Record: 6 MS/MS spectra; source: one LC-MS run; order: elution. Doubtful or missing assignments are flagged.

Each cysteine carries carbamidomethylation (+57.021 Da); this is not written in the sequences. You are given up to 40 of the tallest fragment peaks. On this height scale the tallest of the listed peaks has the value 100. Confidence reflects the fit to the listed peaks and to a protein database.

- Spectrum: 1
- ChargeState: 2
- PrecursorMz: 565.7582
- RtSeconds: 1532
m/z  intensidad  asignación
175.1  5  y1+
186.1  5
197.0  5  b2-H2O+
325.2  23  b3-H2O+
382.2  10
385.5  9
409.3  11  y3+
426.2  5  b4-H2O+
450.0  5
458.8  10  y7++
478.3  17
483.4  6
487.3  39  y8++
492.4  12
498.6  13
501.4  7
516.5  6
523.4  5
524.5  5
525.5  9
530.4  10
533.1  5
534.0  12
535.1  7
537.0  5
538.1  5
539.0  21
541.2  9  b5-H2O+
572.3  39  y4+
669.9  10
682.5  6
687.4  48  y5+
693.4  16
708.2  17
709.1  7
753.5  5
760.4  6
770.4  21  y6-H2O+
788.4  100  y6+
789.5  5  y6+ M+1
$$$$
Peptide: [Formyl]-EGKTDYYAR (0.90)

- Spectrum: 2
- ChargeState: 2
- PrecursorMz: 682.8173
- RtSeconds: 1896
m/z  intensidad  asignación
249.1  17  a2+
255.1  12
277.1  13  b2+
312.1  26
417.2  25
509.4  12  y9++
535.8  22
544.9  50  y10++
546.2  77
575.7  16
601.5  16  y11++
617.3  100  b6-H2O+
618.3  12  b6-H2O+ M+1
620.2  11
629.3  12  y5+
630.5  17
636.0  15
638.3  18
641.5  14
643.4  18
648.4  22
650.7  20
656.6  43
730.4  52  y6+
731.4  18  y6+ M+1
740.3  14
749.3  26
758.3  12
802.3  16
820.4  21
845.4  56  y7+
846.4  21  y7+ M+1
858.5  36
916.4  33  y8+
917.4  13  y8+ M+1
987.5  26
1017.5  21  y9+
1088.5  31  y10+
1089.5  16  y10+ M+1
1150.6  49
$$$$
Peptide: YLATAS[Formyl]TMDHAR (0.70) / YLATAST[Formyl]MDHAR (0.15)
Too few site-determining ions to place the modification firmly.

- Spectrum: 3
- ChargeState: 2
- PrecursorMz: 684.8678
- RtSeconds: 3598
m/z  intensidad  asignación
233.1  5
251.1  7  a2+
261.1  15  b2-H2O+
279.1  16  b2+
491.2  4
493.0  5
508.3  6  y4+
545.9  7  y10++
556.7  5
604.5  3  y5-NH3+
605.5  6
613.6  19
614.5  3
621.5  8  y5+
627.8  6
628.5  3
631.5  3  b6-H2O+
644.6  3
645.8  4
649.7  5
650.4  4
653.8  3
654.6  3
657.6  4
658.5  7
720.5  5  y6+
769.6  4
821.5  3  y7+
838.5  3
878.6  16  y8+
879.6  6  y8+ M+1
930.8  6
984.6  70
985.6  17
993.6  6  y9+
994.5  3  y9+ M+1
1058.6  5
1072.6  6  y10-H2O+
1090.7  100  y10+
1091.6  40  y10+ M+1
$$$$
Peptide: [Formyl]-LHPDGTVLYGLR (0.85)

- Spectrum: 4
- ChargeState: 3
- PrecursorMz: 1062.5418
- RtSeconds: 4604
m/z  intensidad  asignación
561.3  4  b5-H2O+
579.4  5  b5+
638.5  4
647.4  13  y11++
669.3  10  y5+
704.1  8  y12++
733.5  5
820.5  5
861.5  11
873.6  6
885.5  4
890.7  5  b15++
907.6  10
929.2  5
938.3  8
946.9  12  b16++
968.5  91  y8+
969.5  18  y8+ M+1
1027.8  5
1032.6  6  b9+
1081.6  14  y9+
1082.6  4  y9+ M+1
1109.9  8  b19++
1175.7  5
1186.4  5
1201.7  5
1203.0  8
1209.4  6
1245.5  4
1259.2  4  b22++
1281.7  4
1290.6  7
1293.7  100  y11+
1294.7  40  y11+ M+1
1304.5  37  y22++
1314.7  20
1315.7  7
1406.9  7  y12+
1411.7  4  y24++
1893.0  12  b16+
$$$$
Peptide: YLSSQPS[Formyl]IQKPEVFFLPDLPTTPYFSR (0.35)

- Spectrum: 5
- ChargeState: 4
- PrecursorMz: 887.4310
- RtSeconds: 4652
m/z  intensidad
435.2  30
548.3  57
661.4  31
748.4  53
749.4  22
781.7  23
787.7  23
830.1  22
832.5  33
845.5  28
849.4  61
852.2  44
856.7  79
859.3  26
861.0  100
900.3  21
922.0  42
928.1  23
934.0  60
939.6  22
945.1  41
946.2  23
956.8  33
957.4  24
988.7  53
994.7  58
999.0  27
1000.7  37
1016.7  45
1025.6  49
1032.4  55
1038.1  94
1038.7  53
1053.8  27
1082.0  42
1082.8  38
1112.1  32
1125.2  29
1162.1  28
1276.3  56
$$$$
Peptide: none found

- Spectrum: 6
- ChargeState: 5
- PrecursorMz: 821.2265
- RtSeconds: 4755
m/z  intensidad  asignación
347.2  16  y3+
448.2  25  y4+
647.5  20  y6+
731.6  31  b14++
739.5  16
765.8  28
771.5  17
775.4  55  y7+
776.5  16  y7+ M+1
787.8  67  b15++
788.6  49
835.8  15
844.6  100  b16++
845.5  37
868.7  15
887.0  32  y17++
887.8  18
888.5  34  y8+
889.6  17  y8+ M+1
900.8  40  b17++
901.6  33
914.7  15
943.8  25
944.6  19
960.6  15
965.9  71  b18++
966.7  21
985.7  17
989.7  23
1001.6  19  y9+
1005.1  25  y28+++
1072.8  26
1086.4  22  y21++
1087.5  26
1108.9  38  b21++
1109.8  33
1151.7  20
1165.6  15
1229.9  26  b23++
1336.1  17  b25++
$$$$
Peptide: TGVACSVSQAQKDELILEGNDIELVSNSAALIQQATTVK selected as M+1 (0.40) / TGVACSVSQAQKDELILEGN[Deamidated]DIELVSNSAALIQQATTVK (0.25) / TGVACSVSQ[Deamidated]AQKDELILEGNDIELVSNSAALIQQATTVK (0.05) / TGVACSVSQAQ[Deamidated]KDELILEGNDIELVSNSAALIQQATTVK (0.05)

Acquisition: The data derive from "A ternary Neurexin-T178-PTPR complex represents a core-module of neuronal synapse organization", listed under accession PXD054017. The study's record names Mus musculus and Rattus norvegicus. Recorded for this sample: material: brain membrane fraction; treatment: affinity purification with anti-GBRG2; method: Orbitrap Elite, CID top10. Proteolysis: trypsin. Fragment masses are of low resolution, good to about 0.5 m/z.